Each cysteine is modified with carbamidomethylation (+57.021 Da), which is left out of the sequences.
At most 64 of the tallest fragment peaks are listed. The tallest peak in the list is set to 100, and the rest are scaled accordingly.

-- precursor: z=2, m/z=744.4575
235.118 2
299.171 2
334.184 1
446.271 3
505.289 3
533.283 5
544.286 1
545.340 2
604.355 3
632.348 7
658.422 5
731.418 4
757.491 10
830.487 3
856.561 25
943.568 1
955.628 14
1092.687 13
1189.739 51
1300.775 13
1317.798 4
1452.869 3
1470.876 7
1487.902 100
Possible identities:
* GLQPHVVVLVATVR (0.99)
Mods: none
Elemental formula: C68H118N20O17
Precursor mass error: +1.4 ppm
Bond coverage: 9 of 13
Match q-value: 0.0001
Protein: C-1-tetrahydrofolate synthase, cytoplasmic (Mthfd1, Q922D8)
Protein positions: 689-702
Assigned peaks: int. PH (235.118) | b3 (299.171) | int. PHV (334.184) | y4 (446.271) | a5 (505.289) | b5 (533.283) | y5 (545.340) | a6 (604.355) | b6 (632.348) | y6 (658.422) | b7 (731.418) | y7 (757.491) | b8 (830.487) | y8 (856.561) | b9 (943.568) | y9 (955.628) | y10 (1092.687) | y11 (1189.739) | y12-NH3 (1300.775) | y12 (1317.798) | precursor (1487.902)

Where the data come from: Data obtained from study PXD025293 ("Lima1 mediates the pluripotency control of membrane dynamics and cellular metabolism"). Organism(s): Mus musculus. Proteolysis was carried out with trypsin. The spectra were recorded on timsTOF Pro. Multiply charged fragments may be listed at their singly charged m/z, since the data were charge-deconvoluted.